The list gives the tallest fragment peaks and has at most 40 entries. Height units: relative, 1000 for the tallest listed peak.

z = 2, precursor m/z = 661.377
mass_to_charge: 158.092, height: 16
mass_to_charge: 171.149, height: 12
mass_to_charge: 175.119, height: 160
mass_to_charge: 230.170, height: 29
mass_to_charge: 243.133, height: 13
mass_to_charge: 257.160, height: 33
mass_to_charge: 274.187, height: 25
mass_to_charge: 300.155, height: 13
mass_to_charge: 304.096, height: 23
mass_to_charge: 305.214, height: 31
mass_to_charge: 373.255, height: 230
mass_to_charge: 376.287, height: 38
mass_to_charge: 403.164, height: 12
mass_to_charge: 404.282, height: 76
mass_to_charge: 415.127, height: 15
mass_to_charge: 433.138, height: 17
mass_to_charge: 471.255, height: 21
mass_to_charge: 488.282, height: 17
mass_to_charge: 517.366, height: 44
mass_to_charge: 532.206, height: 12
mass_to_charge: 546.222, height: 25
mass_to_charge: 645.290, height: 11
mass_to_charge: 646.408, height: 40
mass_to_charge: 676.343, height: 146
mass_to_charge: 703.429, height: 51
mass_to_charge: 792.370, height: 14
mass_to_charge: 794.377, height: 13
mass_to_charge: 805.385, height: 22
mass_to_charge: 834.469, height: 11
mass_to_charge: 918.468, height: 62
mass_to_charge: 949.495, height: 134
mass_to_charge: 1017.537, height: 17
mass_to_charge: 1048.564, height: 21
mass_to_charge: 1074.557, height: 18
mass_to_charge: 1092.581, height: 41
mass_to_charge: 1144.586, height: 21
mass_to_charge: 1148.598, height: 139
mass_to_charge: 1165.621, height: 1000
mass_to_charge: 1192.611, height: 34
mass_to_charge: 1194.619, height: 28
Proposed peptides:
1. [TMTpro]-VLEGMDVVR | 99%
Share of listed intensity explained: 47% | Bond coverage: 8 of 8 | Protein's organism: Mus musculus | Measured neutral mass: 1320.739 Da
Annotation: 175.119 [y1], 274.187 [y2], 373.255 [y3], 488.282 [y4], 676.343 [y6], 805.385 [y7], 918.468 [y8], 404.282 [b1], 517.366 [b2], 646.408 [b3], 703.429 [b4], 834.469 [b5], 949.495 [b6], 1048.564 [b7], 158.092 [y1-NH3], 257.160 [y2-NH3], 471.255 [y4-NH3], 376.287 [a1], 243.133 [internal-LE], 300.155 [internal-LEG], 304.096 [internal-GMD], 403.164 [internal-GMDV], 433.138 [internal-EGMD], 305.214 [tag ion]

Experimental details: The sample was obtained from Mus musculus. The protein sample was treated with trypsin for digestion. The instrument was Orbitrap Fusion Lumos.